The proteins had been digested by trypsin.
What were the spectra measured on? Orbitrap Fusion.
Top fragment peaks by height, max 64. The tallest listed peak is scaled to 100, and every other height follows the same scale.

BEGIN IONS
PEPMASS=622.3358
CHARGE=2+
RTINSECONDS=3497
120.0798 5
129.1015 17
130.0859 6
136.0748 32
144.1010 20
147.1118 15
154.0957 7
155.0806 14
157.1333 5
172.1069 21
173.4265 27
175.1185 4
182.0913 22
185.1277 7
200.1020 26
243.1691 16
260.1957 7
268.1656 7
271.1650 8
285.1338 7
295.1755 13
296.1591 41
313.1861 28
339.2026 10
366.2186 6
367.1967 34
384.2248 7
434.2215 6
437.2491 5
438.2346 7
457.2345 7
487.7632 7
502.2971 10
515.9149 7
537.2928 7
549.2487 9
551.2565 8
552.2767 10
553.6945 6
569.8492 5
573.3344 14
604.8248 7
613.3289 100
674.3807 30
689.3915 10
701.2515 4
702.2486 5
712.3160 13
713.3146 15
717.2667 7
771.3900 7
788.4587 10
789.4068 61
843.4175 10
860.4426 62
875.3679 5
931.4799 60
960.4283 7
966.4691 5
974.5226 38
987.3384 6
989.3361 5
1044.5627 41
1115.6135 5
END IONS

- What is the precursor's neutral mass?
  That works out to 1242.657 Da: (m/z − 1.00728) × 2.

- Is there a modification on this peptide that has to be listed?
  Nope.

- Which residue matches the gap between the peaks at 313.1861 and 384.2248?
  The step is 71.0387; alanine (A) has residue mass 71.0371 and matches it.

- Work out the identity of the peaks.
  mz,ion
147.1118,y1
260.1957,y2
502.2971,y4
573.3344,y5
674.3807,y6
789.4068,y7
860.4426,y8
931.4799,y9
1044.5627,y10
200.1020,b2
313.1861,b3
384.2248,b4
129.1015,y1-H2O
130.0859,y1-NH3
243.1691,y2-NH3
771.3900,y7-H2O
843.4175,y8-NH3
457.2345,y9-H2O++
182.0913,b2-H2O
295.1755,b3-H2O
296.1591,b3-NH3
367.1967,b4-NH3
437.2491,b5-H2O
438.2346,b5-NH3
552.2767,b6-H2O
966.4691,b10-H2O
172.1069,a2
613.3289,p-H2O++
157.1333,internal-AL-CO
185.1277,internal-AL

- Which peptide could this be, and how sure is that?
  1) QALAADTANQLK (0.99)
Probably mixed in: GFHDEDGNDYYDSAEK (3+, m/z 621.24): y4 434.2215, y5 549.2487, b6 701.2515, y6 712.3160, b9 987.3384